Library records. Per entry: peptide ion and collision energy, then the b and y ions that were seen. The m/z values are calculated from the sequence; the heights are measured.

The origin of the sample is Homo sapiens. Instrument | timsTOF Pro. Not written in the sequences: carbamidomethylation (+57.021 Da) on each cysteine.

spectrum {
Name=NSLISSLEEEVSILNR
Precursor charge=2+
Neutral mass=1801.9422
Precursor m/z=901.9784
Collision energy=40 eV
289.162/50 [y2],
315.166/63 [b3],
402.246/85 [y3],
428.250/100 [b4],
515.282/55 [b5],
515.330/64 [y4],
602.314/77 [b6],
602.362/91 [y5],
701.430/65 [y6],
715.398/66 [b7],
830.473/57 [y7],
844.441/46 [b8],
959.516/38 [y8],
973.484/45 [b9],
1088.558/87 [y9],
1102.526/42 [b10],
1201.595/36 [b11],
1201.642/33 [y10],
1288.627/38 [b12],
1288.674/22 [y11],
1375.706/45 [y12],
1601.875/45 [y14]
}

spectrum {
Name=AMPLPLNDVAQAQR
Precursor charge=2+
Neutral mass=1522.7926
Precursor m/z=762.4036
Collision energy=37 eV
300.138/81 [b3],
413.222/97 [b4],
502.273/51 [y4],
573.310/45 [y5],
672.379/100 [y6],
787.406/58 [y7],
901.449/77 [y8],
951.497/31 [b9],
1014.533/53 [y9],
1111.585/83 [y10],
1150.593/65 [b11],
1224.670/86 [y11],
1321.722/49 [y12],
1349.688/42 [b13]
}

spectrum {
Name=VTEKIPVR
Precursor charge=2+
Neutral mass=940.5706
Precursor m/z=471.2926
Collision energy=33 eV
371.240/100 [y3],
484.324/67 [y4],
571.345/44 [b5],
612.419/64 [y5],
741.462/38 [y6],
842.509/72 [y7]
}

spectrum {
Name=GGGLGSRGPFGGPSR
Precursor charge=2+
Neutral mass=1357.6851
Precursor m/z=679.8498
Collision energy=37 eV
359.204/67 [y3],
585.310/100 [b7],
1000.496/33 [b12],
1017.522/36 [y10],
1074.544/17 [y11],
1187.628/42 [y12]
}

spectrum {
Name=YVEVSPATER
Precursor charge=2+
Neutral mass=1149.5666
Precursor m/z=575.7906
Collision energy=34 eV
263.139/75 [b2],
392.182/56 [b3],
573.299/100 [y5],
660.331/59 [y6],
759.400/87 [y7],
888.442/62 [y8],
987.511/82 [y9]
}

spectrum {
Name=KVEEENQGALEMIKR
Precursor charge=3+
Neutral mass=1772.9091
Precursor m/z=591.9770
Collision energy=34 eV
338.694/73 [y5++],
357.213/53 [b3],
365.174/35 [b6++],
486.256/37 [b4],
547.338/100 [y4],
615.298/50 [b5],
676.381/78 [y5],
729.341/27 [b6],
789.465/82 [y6],
860.502/45 [y7],
914.421/32 [b8],
917.524/29 [y8],
985.458/34 [b9],
1288.668/59 [y11]
}

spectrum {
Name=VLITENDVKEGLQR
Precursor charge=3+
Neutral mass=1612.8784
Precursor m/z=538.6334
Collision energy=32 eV
473.283/57 [y4],
529.783/44 [y9++],
594.304/70 [y10++],
602.326/46 [y5],
644.828/100 [y11++],
701.370/88 [y12++],
730.421/19 [y6],
757.912/31 [y13++],
829.489/46 [y7],
944.516/30 [y8],
1058.559/41 [y9],
1187.601/30 [y10],
1288.649/14 [y11]
}

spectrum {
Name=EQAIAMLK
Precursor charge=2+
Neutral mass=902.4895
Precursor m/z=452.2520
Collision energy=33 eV
260.197/100 [y2],
391.237/58 [y3],
462.274/84 [y4],
575.359/44 [y5],
646.396/87 [y6]
}